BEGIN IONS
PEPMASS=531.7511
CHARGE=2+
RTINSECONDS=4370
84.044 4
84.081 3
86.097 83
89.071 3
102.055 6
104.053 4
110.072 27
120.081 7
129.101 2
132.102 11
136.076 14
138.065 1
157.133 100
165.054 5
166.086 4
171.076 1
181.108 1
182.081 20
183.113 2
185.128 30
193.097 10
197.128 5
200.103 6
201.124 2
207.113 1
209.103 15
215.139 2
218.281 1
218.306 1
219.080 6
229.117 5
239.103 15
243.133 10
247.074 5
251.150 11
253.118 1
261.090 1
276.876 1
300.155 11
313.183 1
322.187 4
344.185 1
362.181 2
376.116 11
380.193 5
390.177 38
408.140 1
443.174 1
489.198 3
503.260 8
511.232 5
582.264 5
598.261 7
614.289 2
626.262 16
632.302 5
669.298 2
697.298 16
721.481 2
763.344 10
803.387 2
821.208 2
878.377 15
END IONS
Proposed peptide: ALDMEIHAY, secure
Chemical formula: C47H71N11O15S
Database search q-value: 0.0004
From protein: Prelamin-A/C (LMNA, P02545)
Protein positions: 368-376
Organism: Homo sapiens
Measured neutral mass: 1061.488 Da
Explained peaks: 84.044: imm. E-H2O, 86.097: imm. L/I, 102.055: imm. E, 104.053: imm. M, 110.072: imm. H, 136.076: imm. Y, 157.133: a2, 181.108: int HA-CO, 182.081: y1, 185.128: b2, 201.124: int LD-CO, 209.103: int HA, 215.139: int EI-CO, 219.080: int DM-CO, 229.117: int LD, 243.133: int EI, 247.074: int DM, 251.150: int IH, 253.118: y2, 261.090: int ME, 300.155: b3, 322.187: int IHA, 362.181: int EIH-H2O, 376.116: int DME, 380.193: int EIH, 390.177: y3, 489.198: int LDME, 503.260: y4, 511.232: int MEIH, 614.289: y5-H2O, 632.302: y5, 763.344: y6, 878.377: y7

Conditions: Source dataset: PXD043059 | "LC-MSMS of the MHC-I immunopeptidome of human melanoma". Sample species: Homo sapiens. Conditions of this sample: extract: MHC class I immunoprecipitated peptides. Data were acquired on peptides that had not been treated with a protease. Instrument used: orbitrap.